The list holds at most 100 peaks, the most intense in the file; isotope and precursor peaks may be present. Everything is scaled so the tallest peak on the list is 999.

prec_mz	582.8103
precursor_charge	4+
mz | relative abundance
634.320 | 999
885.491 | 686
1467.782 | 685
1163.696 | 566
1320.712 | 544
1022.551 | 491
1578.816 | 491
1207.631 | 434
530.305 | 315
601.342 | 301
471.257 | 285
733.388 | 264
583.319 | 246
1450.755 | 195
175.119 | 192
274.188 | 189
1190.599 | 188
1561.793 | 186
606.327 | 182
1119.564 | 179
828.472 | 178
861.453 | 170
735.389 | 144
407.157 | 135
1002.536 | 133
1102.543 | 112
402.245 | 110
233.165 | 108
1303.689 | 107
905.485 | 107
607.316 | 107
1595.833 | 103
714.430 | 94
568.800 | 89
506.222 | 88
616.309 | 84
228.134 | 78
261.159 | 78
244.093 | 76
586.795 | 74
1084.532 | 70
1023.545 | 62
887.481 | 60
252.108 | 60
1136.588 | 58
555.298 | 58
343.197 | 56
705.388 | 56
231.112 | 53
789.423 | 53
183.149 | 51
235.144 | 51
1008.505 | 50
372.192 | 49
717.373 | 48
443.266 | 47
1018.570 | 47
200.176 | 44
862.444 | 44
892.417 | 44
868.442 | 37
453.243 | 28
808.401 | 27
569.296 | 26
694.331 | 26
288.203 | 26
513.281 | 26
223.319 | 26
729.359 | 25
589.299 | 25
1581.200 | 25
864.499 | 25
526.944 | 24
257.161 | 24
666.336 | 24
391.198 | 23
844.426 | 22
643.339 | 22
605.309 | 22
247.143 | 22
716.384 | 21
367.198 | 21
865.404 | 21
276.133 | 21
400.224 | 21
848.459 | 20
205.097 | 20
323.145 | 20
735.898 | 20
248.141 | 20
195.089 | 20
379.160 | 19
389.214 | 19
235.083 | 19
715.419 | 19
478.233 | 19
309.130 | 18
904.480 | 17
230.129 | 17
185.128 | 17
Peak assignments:
* 175.119 = y1+
* 185.128 = int LA
* 195.089 = int HG
* 200.176 = a2+
* 228.134 = int VQ
* 233.165 = int FL-CO
* 244.093 = int DGA
* 248.141 = int QF-CO
* 252.108 = int NH
* 261.159 = int FL
* 276.133 = int QF
* 288.203 = y2+
* 309.130 = int NHG
* 323.145 = int ANH
* 343.197 = b3+
* 367.198 = b7++
* 391.198 = int YVQ
* 402.245 = y3+
* 407.157 = int DGAY
* 453.243 = b5-H2O+
* 471.257 = b5+
* 513.281 = y4-NH3+
* 530.305 = y4+
* 568.800 = y10++
* 601.342 = y5+
* 606.327 = a6+
* 616.309 = b6-H2O+
* 634.320 = b6+
* 705.388 = a7+
* 714.430 = y6+
* 733.388 = b7+
* 828.472 = y7+
* 844.426 = b8-NH3+
* 861.453 = b8+
* 885.491 = y8+
* 1022.551 = y9+
* 1119.564 = y10-NH3+
* 1136.588 = y10+
* 1190.599 = y11-NH3+
* 1207.631 = y11+
* 1303.689 = y12-NH3+
* 1320.712 = y12+
* 1450.755 = y13-NH3+
* 1467.782 = y13+
* 1578.816 = y14-NH3+
* 1595.833 = y14+
ID: KVDGAYVQFLANHGNLAQNIR
ID confidence: 99%
Molecular formula: C103H162N32O30
Measured neutral mass: 2327.212 Da

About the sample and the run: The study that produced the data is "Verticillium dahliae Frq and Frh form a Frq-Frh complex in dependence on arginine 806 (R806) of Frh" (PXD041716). The specimen is from Verticillium dahliae JR2. Sample details: strain: JR2; material: mycelium; medium: simulated xylem medium; time: 2 days; extract: GFP pull-down eluate. The enzyme used for digestion was trypsin. Data were collected on Q Exactive HF. Note that fragments of known charge are reported as if singly charged.